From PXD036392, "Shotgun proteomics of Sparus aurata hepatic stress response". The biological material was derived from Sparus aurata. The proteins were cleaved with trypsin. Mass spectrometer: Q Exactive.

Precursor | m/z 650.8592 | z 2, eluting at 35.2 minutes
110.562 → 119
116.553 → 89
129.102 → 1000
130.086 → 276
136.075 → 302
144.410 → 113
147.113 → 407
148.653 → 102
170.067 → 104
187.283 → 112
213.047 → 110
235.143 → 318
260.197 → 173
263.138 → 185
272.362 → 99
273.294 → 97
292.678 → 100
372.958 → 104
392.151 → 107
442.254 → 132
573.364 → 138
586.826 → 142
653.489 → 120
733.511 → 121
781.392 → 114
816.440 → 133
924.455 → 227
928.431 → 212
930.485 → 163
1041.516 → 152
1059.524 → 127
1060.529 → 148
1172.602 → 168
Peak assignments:
129.10,y1-H2O
130.09,y1-NH3
147.11,y1
260.20,y2
573.36,y5
781.39,b7-H2O
816.44,y7
928.43,b8
930.49,y8
1041.52,b9
1059.52,y9
1060.53,y9 iso1
1172.60,y10
Putative IDs:
1) KLENNEAELLK	near certain
PTMs: none; Error: +0.3 ppm; Source protein: Caveolae associated protein 1b (CAVIN1, A0A671V3P7); Location: 157-167; Taxon: Sparus aurata; Neutral mass: 1299.704 Da; Order not fixed by the main ion series: N5-E6, A7-E8